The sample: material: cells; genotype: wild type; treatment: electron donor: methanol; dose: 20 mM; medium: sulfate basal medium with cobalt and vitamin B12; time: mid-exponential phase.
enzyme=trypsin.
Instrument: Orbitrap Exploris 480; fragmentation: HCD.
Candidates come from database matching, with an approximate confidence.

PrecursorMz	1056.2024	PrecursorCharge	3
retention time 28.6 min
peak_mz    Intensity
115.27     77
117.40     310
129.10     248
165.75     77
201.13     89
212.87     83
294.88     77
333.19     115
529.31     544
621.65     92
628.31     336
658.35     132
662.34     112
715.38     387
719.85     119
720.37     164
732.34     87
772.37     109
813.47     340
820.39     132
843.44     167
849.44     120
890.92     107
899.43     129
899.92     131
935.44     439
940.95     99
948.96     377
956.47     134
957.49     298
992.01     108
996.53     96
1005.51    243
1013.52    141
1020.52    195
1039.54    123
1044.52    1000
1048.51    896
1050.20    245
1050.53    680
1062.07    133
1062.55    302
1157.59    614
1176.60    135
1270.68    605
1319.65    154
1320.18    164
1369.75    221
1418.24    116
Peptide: EVGRADGSYIKFDSNSAVLLSNQGEPVGTR [0.99]
Bonds covered: 18 of 29
Protein: Large ribosomal subunit protein uL14 (rplN, A0A4P6HMI7)
Residues: 68-97
Residues whose order the peaks leave open: E1-D6, G7-S8, S14-N15, S16-A17, P26-V27, G28-R30
Fragment assignments:
1044.52 → y10
1048.51 → b10
1050.53 → p-17(3+)
1157.59 → y11
1270.68 → y12
529.31 → y5
935.44 → b9
715.38 → y7
948.96 → b18(2+)
628.31 → b6
957.49 → y9
1050.20 → p-18(3+)
1005.51 → b19(2+)
1369.75 → y13
1020.52 → a10
843.44 → y8
1319.65 → b25(2+)
1176.60 → b11
1062.07 → b20(2+)
820.39 → b15(2+)
658.35 → y6
899.43 → b17(2+)
719.85 → b13(2+)
333.19 → y3
662.34 → b12(2+)
772.37 → b8
890.92 → b17-17(2+)
201.13 → a2